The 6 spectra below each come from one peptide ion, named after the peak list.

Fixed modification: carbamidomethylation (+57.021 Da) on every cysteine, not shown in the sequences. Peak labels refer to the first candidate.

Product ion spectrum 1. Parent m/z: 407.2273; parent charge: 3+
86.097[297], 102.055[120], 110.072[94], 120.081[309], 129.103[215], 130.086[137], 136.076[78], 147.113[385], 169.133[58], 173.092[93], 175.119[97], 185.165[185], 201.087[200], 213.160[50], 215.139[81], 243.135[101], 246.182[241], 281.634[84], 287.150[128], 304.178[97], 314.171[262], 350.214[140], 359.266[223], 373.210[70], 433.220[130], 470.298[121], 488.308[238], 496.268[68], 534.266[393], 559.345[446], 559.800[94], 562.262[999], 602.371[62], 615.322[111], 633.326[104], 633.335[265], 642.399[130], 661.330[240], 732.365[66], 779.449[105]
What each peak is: 562.262 -> b4, 559.345 -> y5, 534.266 -> a4, 147.113 -> y1, 120.081 -> imm. F, 86.097 -> imm. L/I, 633.335 -> a5, 314.171 -> int(AEL), 246.182 -> y2, 661.330 -> b5, 488.308 -> y4, 359.266 -> y3, 129.103 -> y1-H2O, 201.087 -> int(AE), 185.165 -> int(LV-CO), 130.086 -> y1-NH3, 433.220 -> b3, 287.150 -> b2-NH3, 470.298 -> y4-H2O, 102.055 -> imm. E, 243.135 -> int(EL), 304.178 -> b2, 173.092 -> int(AE-CO), 281.634 -> b4^2, 215.139 -> int(EL-CO), 732.365 -> b6, 213.160 -> int(LV)
Call: FREEVAELVK - 0.99
Mods: none; Calculated monoisotopic mass: 1218.6608 Da; Error: -0.6 ppm; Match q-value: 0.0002

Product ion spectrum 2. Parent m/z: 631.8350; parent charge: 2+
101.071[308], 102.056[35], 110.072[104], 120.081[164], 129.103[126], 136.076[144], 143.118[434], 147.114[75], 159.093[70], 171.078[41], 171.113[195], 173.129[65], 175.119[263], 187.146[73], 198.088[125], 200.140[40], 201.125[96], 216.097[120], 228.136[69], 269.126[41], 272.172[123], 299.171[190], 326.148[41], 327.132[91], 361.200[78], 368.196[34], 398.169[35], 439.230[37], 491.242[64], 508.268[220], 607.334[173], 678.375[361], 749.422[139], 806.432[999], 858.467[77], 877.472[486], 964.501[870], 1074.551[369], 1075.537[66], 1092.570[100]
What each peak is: 806.432 -> y7, 964.501 -> y9, 877.472 -> y8, 143.118 -> a2, 1074.551 -> y10-H2O, 678.375 -> y5, 101.071 -> imm. Q, 175.119 -> y1, 508.268 -> y3, 171.113 -> b2, 299.171 -> b3, 607.334 -> y4, 120.081 -> imm. F, 749.422 -> y6, 198.088 -> int(QS-H2O), 216.097 -> int(QS), 1092.570 -> y10, 361.200 -> y2, 159.093 -> imm. W, 1075.537 -> y10-NH3, 491.242 -> y3-NH3, 368.196 -> b4-H2O
Call: GIQSAGAAVFWR - 0.99
Mods: none; Calculated monoisotopic mass: 1261.6568 Da; Error: -1.0 ppm; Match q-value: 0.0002

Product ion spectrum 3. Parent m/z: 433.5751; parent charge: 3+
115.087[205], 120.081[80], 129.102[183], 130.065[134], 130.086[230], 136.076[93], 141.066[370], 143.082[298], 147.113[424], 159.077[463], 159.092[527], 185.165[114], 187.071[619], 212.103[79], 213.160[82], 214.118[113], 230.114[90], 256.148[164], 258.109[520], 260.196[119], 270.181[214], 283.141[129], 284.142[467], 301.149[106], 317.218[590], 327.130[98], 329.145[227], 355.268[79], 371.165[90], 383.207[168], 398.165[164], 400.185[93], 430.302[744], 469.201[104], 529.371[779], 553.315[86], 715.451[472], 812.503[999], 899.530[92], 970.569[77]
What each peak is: 812.503 -> y7, 529.371 -> y5, 430.302 -> y4, 187.071 -> b2, 317.218 -> y3, 159.092 -> imm. W, 258.109 -> b3, 715.451 -> y6, 284.142 -> int(PW), 159.077 -> a2, 147.113 -> y1, 143.082 -> int(AA), 130.086 -> y1-NH3, 329.145 -> b4, 270.181 -> int(VIG), 115.087 -> int(AA-CO), 129.102 -> y1-H2O, 383.207 -> int(PWV), 260.196 -> y2, 185.165 -> int(VI-CO), 214.118 -> int(AAA), 301.149 -> a4, 469.201 -> b6-H2O, 400.185 -> b5, 899.530 -> y8, 230.114 -> a3, 553.315 -> int(PWVIG), 213.160 -> int(VI), 970.569 -> y9
Call: ADAAASPWVIGIK - 0.99
Mods: none; Calculated monoisotopic mass: 1297.7030 Da; Error: +0.3 ppm; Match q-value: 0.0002

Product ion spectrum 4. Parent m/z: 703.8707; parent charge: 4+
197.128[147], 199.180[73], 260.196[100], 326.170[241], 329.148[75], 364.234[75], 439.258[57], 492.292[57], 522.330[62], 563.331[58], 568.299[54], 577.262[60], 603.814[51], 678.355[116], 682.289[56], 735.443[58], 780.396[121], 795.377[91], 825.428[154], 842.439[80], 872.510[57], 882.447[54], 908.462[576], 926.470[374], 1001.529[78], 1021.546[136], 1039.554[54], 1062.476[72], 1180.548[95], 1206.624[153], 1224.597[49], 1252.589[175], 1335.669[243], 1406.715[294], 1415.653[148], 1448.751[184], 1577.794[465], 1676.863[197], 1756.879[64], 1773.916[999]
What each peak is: 1773.916 -> y15, 908.462 -> b8-H2O, 1577.794 -> y13, 926.470 -> b8, 1335.669 -> y11, 326.170 -> int(PVE), 1676.863 -> y14, 1448.751 -> y12, 825.428 -> b7, 1206.624 -> y10, 197.128 -> int(PV), 1021.546 -> b9-H2O, 780.396 -> y13-H2O^2, 678.355 -> b6, 260.196 -> y2, 364.234 -> b3, 199.180 -> a2, 1756.879 -> y15-NH3, 522.330 -> y4, 735.443 -> y6, 563.331 -> b5, 492.292 -> b4, 568.299 -> int(PVEIE), 1039.554 -> b9, 603.814 -> y10^2
Call: ILHQADFTIPVEIEGNYHNVYVIK - 0.99
Mods: none; Calculated monoisotopic mass: 2811.4596 Da; Error: -2.1 ppm; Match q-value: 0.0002

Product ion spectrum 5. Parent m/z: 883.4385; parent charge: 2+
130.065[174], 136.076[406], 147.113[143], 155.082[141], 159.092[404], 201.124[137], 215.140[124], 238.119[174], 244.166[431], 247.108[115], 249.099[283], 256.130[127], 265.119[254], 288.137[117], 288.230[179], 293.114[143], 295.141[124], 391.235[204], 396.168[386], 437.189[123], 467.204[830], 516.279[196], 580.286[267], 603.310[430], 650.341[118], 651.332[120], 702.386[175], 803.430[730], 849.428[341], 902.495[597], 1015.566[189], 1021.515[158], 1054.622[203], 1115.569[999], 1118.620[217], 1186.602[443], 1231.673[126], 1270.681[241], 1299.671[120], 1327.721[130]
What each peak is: 1115.569 -> y9, 467.204 -> b4, 1186.602 -> y10, 159.092 -> imm. W, 396.168 -> b3, 249.099 -> b2, 580.286 -> b5, 651.332 -> b6, 1299.671 -> y11, 650.341 -> y11^2
Call: [-17.0265]-QHFALAPGIWAEWTR - 0.90
Mods: cyclisation to pyroglutamate on the N-terminus; Calculated monoisotopic mass: 1764.8736 Da; Error: -6.3 ppm; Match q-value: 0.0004

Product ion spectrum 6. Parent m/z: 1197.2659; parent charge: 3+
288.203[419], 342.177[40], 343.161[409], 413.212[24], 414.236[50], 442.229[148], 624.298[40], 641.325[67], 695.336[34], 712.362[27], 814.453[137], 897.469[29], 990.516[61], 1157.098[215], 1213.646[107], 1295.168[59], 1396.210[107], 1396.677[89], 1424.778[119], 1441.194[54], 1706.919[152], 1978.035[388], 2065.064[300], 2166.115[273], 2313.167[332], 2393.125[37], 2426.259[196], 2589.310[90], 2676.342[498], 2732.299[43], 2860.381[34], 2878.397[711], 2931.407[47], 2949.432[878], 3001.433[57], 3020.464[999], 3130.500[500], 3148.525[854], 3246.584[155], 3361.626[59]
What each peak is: 3020.464 -> y29, 2949.432 -> y28, 3148.525 -> y30, 2878.397 -> y27, 3130.500 -> b30, 2676.342 -> y25, 288.203 -> y2, 343.161 -> b3, 1978.035 -> y19, 2313.167 -> y22, 2065.064 -> y20, 2166.115 -> y21, 1157.098 -> y22^2, 2426.259 -> y23, 1706.919 -> y16, 442.229 -> b4, 814.453 -> y7, 1424.778 -> y13, 1396.210 -> y26^2, 1213.646 -> y23^2, 2589.310 -> y24, 641.325 -> b6, 1295.168 -> y24^2, 3361.626 -> y32, 414.236 -> a4, 2931.407 -> y28-H2O, 624.298 -> b6-NH3, 342.177 -> int(NVQ), 2860.381 -> y27-H2O, 695.336 -> b7-NH3, 897.469 -> y17^2, 712.362 -> b7, 413.212 -> int(NVQA)
Call: DINVQAASDSYIFTSPSSPNAPALTIDRPTGDIR - 0.99
Mods: none; Calculated monoisotopic mass: 3588.7696 Da; Error: +1.7 ppm; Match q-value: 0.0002

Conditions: The origin of the sample is Sordaria macrospora. Mycelium grown 3 d in liquid BMM; anti-TagRFP-T immunoprecipitation on Protein G Dynabeads; SDS-PAGE, lanes cut into 4 pieces, tryptic in-gel digestion, C18 StageTips; nanoLC C18 94 min gradient, Q Exactive HF, top10 HCD DDA; MaxQuant LFQ. Proteins were cut into peptides with trypsin. Data were collected on Q Exactive HF. Fragment peaks have been charge-reduced to 1+ wherever their charge could be determined.